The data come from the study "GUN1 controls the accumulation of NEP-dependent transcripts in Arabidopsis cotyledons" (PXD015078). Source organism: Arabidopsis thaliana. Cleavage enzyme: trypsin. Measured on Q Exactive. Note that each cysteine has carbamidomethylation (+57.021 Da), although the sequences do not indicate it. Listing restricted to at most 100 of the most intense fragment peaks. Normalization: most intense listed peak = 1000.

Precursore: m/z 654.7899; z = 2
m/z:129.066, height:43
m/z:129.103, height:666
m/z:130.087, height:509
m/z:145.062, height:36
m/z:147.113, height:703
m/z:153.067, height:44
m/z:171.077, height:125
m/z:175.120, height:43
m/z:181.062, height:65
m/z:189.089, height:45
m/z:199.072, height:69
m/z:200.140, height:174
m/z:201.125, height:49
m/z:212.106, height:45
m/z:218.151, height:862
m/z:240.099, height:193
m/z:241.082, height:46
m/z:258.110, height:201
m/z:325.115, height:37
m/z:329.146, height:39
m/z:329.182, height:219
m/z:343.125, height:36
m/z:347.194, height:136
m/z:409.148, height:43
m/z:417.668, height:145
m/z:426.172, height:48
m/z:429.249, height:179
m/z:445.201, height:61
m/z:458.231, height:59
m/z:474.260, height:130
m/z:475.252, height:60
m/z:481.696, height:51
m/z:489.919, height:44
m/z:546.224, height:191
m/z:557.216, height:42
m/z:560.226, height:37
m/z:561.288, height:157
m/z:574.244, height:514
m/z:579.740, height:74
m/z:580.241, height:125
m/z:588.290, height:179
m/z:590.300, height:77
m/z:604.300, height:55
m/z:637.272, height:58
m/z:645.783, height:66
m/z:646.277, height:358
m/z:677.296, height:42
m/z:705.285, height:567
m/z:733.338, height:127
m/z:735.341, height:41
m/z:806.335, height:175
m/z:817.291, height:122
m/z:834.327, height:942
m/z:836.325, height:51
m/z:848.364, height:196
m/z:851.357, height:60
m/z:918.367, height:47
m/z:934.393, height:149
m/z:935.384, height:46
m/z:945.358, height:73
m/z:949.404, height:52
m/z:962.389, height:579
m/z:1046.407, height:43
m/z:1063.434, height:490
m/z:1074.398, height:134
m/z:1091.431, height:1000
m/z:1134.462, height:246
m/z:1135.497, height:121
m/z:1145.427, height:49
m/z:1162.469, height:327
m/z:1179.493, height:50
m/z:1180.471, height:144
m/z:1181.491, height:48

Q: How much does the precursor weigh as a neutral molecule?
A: Take the m/z, subtract 1.00728, multiply what remains by 2, and you get 1307.565 Da.

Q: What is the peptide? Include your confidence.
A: {"RCQEMEQEAK": "almost certain, 99%"}

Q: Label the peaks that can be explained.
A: 129.103: y1-H2O | 130.087: y1-NH3 | 147.113: y1 | 200.140: y2-H2O | 201.125: y2-NH3 | 218.151: y2 | 240.099: int QE-H2O | 258.110: int QE | 329.146: int QEA | 329.182: y3-H2O | 347.194: y3 | 417.668: b6 2+ | 445.201: b3 | 458.231: y4-NH3 | 475.252: y4 | 481.696: b7 2+ | 546.224: b8 2+ | 557.216: b4-NH3 | 574.244: b4 | 604.300: y5 | 645.783: parent-H2O 2+ | 646.277: parent-NH3 2+ | 705.285: b5 | 735.341: y6 | 806.335: a6 | 834.327: b6 | 934.393: a7 | 945.358: b7-NH3 | 962.389: b7 | 1063.434: a8 | 1074.398: b8-NH3 | 1091.431: b8 | 1134.462: y9-H2O | 1162.469: b9